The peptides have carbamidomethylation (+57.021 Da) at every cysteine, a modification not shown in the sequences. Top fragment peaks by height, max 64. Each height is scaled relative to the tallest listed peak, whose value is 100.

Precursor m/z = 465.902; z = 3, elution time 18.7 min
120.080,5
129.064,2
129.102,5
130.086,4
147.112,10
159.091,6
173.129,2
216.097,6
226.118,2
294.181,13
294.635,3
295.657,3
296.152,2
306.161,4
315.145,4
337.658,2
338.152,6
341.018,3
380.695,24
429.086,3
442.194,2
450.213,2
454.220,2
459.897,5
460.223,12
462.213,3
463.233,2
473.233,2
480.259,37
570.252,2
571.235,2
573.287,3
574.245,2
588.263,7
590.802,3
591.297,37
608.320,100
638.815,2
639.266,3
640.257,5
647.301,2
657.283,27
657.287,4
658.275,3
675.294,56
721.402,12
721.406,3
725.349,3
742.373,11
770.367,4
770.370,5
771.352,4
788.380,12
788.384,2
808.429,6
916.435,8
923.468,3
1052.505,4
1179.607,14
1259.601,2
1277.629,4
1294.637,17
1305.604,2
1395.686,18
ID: TNKEDSIQWFK
Confidence: 99%
Alternative assignments: none found
Molecular formula: C63H94N16O20; Share of listed intensity explained: 80%; Cleavages seen: 10 of 10; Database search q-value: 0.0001; Observed mass: 1394.684 Da; Order taken from the database: none
Peak assignments:
147.11	y1
294.18	y2
480.26	y3
608.32	y4
721.40	y5
808.43	y6
923.47	y7
1052.51	y8
590.80	y9++
1294.64	y10
216.10	b2
473.23	b4
588.26	b5
294.64	b5++
675.29	b6
338.15	b6++
788.38	b7
916.44	b8
129.10	y1-H2O
130.09	y1-NH3
463.23	y3-NH3
591.30	y4-NH3
296.15	y4-NH3++
638.82	y10-H2O++
570.25	b5-H2O
571.24	b5-NH3
657.28	b6-H2O
770.37	b7-H2O
771.35	b7-NH3
450.21	b8-NH3++
647.30	a6
459.90	precursor-H2O+++
460.22	precursor-NH3+++
1395.69	precursor
315.15	internal-QW
462.21	internal-QWF
120.08	F immonium
159.09	W immonium

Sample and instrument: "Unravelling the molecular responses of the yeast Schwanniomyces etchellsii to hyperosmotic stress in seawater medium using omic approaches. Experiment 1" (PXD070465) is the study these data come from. Sample details: organism: Schwanniomyces etchellsii; strain: CECT 11406; material: yeast cells. Proteins were cut into peptides with trypsin. Analysis was carried out on TripleTOF 6600+.